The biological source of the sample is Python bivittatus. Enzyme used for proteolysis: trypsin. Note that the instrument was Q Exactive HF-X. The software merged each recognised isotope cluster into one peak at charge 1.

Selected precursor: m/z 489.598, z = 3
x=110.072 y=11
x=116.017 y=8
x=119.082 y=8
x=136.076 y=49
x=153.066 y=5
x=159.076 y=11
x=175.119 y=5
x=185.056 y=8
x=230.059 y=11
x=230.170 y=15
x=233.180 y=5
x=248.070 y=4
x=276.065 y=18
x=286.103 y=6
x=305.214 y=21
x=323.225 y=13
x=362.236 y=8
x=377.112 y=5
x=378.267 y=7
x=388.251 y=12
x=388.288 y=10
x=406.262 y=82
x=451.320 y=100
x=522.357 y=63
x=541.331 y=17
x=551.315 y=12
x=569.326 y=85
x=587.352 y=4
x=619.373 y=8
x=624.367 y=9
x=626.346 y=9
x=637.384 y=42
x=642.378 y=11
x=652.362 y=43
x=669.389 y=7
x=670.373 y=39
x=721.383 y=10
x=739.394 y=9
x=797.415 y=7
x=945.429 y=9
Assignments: y1 +K(tmtpro) 451.320, y2 +A 522.357, y3 +D 637.384, y4 +C(cam) 797.415, b1 +(tmtpro)-T 406.262, b2 +Y 569.326, b3 +T 670.373, b5 +C(cam)D 945.429, y3-H2O 619.373, b2-H2O 551.315, b3-H2O 652.362, a1 378.267, a2 541.331, a3 642.378, int C(cam)D-CO 248.070, int C(cam)D 276.065, int TC(cam)D 377.112, immonium Y 136.076, tag ion 305.214
Peptide: (tmtpro)-TYTC(cam)DAK(tmtpro)
Confidence: firm
Mods: a TMTpro tag on the N-terminus, carbamidomethylation on C4 and a TMTpro tag on K7; Calculated monoisotopic mass: 1465.7732 Da; Matched intensity: 77%; Cleavages seen: 6 of 6; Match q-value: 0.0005; Source protein: Titin (TTN, A0A9F5I8Y1); Protein positions: 11645-11651; Protein's organism: Python bivittatus; Stretches of unproven order: none